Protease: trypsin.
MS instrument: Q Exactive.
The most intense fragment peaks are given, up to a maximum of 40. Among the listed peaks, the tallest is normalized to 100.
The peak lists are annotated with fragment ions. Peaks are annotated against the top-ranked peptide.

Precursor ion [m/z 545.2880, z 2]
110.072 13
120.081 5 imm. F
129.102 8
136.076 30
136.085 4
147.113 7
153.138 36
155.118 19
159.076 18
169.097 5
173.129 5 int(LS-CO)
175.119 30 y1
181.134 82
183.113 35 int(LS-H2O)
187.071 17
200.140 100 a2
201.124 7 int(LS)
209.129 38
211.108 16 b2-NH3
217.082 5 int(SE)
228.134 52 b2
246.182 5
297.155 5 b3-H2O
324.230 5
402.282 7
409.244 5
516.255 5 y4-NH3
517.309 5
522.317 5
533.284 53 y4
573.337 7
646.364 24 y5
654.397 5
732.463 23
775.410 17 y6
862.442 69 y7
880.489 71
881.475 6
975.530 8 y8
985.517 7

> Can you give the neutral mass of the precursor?
1088.561 Da = 2 × (m/z − 1.00728).

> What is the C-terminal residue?
It is arginine (R).

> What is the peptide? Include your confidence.
NLSEIPNFR (confidence 0.99)